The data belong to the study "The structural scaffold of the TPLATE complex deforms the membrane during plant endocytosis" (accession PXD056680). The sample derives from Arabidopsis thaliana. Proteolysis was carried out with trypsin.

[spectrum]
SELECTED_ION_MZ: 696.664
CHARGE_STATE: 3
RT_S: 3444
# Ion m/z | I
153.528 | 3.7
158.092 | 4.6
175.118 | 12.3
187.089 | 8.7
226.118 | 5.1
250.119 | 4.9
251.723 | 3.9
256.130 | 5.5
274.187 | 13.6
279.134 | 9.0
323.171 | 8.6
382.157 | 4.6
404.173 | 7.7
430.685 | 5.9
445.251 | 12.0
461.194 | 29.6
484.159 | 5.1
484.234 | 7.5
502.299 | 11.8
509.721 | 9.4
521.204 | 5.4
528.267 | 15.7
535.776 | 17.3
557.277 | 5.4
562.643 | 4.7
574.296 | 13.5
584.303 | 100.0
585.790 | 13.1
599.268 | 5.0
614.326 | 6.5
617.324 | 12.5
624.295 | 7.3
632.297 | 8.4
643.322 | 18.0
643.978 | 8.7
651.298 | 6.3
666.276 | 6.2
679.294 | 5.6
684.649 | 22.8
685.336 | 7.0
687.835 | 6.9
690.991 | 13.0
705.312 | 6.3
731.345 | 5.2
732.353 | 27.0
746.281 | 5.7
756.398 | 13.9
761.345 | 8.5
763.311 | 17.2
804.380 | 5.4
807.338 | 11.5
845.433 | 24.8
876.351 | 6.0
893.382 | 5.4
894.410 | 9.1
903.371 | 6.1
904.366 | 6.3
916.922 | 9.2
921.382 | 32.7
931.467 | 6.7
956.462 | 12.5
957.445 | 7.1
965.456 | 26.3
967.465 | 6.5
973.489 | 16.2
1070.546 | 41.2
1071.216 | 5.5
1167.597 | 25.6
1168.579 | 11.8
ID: (cam)-TPGNDHQNPPQIDDVEVR
Est. probability: 80%
Not ruled out: none
Marked peaks: {"584.303": "y10^2+", "1070.546": "y9", "921.382": "b8", "461.194": "b8^2+", "732.353": "y6", "965.456": "y17^2+", "1167.597": "y10", "845.433": "y7", "535.776": "y9^2+", "973.489": "y8", "274.187": "y2", "690.991": "precursor-NH3^3+", "956.462": "y8-NH3", "617.324": "y5", "175.118": "y1", "502.299": "y4", "807.338": "b7", "509.721": "b9^2+", "916.922": "y16^2+", "323.171": "PPQ internal", "404.173": "b7^2+", "957.445": "b17^2+", "903.371": "b8-H2O", "256.130": "b2", "893.382": "a8", "226.118": "PQ internal", "158.092": "y1-NH3"}